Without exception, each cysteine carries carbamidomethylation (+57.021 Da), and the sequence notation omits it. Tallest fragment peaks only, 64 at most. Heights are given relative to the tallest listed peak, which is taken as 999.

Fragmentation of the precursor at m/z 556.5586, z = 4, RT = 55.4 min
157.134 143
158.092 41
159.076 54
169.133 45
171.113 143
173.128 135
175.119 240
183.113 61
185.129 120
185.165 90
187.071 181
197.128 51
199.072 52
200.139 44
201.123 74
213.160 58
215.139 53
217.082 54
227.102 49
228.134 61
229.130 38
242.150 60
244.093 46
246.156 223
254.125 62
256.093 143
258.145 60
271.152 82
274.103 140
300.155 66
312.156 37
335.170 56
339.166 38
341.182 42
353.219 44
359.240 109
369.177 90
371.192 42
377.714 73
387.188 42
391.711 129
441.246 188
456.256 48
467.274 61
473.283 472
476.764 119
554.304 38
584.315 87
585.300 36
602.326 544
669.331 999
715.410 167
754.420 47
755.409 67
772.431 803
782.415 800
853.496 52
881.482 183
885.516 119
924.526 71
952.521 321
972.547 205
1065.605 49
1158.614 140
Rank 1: NRPVSDLVALGESLGLENLAR [secure]
Elemental formula: C95H163N29O32
Calculated mass: 2222.2019 Da
Error: +1.5 ppm
Source protein: Transcription termination factor Rho (rho, B6EPA6)
Protein's organism: Aliivibrio salmonicida
Precursor neutral mass: 2222.205 Da
Order taken from the database: N1-R2, P3-V4, G11-E12
Peak annotations: 157.134: int. AL-CO, 158.092: y1-NH3, 159.076: int. GE-CO, 169.133: int. PV-CO, 171.113: int. VA, 173.128: int. SL-CO, 175.119: y1, 183.113: int. SL-H2O, 185.129: int. AL, 185.165: int. LV-CO, 187.071: int. GE, 197.128: int. PV, 199.072: int. ES-H2O, 200.139: int. NL-CO, 201.123: int. SL, 213.160: int. LV, 217.082: int. ES, 228.134: int. NL, 229.130: y2-NH3, 242.150: int. ALG, 244.093: int. EN, 246.156: y2, 254.125: b2-NH3, 256.093: int. GES-H2O, 258.145: int. SLG, 271.152: b2, 274.103: int. GES, 300.155: int. LGE, 335.170: b6(2+), 359.240: y3, 371.192: int. ALGE, 377.714: y7-H2O(2+), 387.188: int. LGES, 391.711: b7(2+), 441.246: b8(2+), 456.256: y4-NH3, 467.274: b4, 473.283: y4, 476.764: b9(2+), 554.304: b5, 584.315: y5-H2O, 585.300: y5-NH3, 602.326: y5, 669.331: b6, 715.410: y6, 754.420: y7-H2O, 755.409: y7-NH3, 772.431: y7, 782.415: b7, 881.482: b8, 885.516: y8, 924.526: a9, 952.521: b9, 972.547: y9, 1065.605: b10, 1158.614: y11

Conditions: The sample material stems from Aliivibrio salmonicida LFI1238. Recorded for this sample: strain: LFI1238; medium: minimal medium with 1% beta-chitin as sole carbon source; time: mid-exponential phase. Digestion protease: trypsin. Spectra were recorded on Q Exactive using HCD fragmentation.